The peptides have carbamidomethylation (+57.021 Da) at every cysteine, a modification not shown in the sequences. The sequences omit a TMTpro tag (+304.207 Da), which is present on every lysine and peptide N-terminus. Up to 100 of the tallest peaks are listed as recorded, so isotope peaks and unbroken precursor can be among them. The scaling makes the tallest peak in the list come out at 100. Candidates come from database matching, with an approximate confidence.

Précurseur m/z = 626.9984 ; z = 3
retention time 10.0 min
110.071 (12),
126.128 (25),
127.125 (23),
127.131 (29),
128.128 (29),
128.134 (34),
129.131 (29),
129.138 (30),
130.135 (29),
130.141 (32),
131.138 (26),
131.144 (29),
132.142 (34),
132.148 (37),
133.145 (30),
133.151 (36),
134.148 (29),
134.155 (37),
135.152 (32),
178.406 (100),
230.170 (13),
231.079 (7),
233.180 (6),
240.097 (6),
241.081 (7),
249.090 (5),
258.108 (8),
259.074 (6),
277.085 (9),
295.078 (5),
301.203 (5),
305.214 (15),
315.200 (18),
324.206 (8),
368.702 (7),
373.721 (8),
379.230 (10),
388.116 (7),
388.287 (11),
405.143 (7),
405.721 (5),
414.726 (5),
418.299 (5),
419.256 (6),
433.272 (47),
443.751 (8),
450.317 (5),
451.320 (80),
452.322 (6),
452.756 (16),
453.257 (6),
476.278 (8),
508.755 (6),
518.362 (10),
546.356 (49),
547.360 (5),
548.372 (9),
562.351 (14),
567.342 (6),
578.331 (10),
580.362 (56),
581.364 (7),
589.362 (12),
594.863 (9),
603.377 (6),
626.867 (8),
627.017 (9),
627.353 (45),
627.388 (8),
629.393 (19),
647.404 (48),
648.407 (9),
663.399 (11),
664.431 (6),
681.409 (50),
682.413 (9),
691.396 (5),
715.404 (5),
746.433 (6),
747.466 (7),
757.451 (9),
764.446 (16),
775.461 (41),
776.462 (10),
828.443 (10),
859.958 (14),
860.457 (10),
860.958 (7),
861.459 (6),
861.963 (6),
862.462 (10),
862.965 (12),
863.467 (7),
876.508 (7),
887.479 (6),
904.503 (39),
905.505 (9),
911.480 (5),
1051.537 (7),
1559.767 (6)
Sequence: QLTQEM[Oxidation]M[Oxidation]TEK
Probability correct: 0.99
Modifications: oxidation on M6 and oxidation on M7 | Molecular formula: C66[13C]14H137N15[15N]4O27S2 | Calculated monoisotopic mass: 1877.9724 Da | Intensity explained: 71% | Bonds covered: 9 of 9 | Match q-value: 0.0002 | From protein: Kinectin (KTN1, Q86UP2) | Position in protein: 357-366 | Order not fixed by the main ion series: none
Peak labels: 451.320: y1, 580.362: y2, 681.409: y3, 828.443: y4, 414.726: y4++, 433.272: b1, 546.356: b2, 647.404: b3, 775.461: b4, 904.503: b5, 1051.537: b6, 562.351: y2-H2O, 663.399: y3-H2O, 764.446: y4-CH4SO, 405.721: y4-H2O++, 911.480: y5-CH4SO, 629.393: b3-H2O, 757.451: b4-H2O, 887.479: b5-NH3, 518.362: a2, 747.466: a4, 876.508: a5, 231.079: internal M[Oxidation]T-H2O, 240.097: internal QE-H2O, 249.090: internal M[Oxidation]T, 258.108: internal QE, 259.074: internal EM[Oxidation]-H2O, 277.085: internal EM[Oxidation], 295.078: internal M[Oxidation]M[Oxidation], 405.143: internal QEM[Oxidation], 305.214: tag ion, 126.128: reporter ion, 127.125: reporter ion, 127.131: reporter ion, 128.128: reporter ion, 128.134: reporter ion, 129.131: reporter ion, 129.138: reporter ion, 130.135: reporter ion, 130.141: reporter ion, 131.138: reporter ion, 131.144: reporter ion, 132.142: reporter ion, 132.148: reporter ion, 133.145: reporter ion, 133.151: reporter ion, 134.148: reporter ion, 134.155: reporter ion, 135.152: reporter ion, 452.322: y1 13C, 547.360: b2 13C, 581.364: y2 13C, 648.407: b3 13C, 682.413: y3 13C, 776.462: b4 13C, 905.505: b5 13C

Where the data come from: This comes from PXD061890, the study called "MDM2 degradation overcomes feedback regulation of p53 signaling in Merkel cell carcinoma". The sample was sourced from Homo sapiens. For digestion, trypsin was used. Setup: Orbitrap Fusion Lumos, HCD.